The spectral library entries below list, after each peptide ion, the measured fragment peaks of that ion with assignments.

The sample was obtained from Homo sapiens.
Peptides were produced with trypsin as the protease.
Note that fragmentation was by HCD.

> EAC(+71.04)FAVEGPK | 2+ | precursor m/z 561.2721
102.056 4 a1
104.016 13
113.005 1
120.080 19 imm(F)
129.047 2
129.101 3
130.032 11
130.086 2 y1-NH3
147.059 54
155.081 6 internal GP
173.090 15 a2
183.076 7 b2-H2O
189.100 2
201.085 13 b2
217.096 1
218.096 3
219.114 2 internal FA
223.090 2
226.155 3 y2-H2O
244.165 8 y2
246.087 2
252.098 5
270.109 2
294.126 6 internal C(+71.04)F-CO
301.165 1
301.188 31 y3
322.123 3 internal C(+71.04)F
329.129 9
357.124 55 b3-H2O
358.113 1
371.173 4
375.133 13 b3
393.160 4 internal AC(+71.04)F
394.206 1
399.167 22
412.221 3 y4-H2O
419.177 2
430.231 39 y4
440.209 1
444.713 2
452.219 3 y8-H2O++
459.755 2
461.229 42 y8++
461.725 4
470.194 2
476.190 1
476.232 2
490.980 1
496.751 4 y9++
499.235 1
504.192 15 b4-H2O
529.301 34 y5
543.258 2
552.260 8 p-H2O++
575.229 17 b5-H2O
600.339 63 y6
621.274 2
674.297 4 b6-H2O
747.409 100 y7
801.421 10
803.344 2 b7-H2O
921.453 21 y8
922.433 1
992.494 2 y9
How sure: probable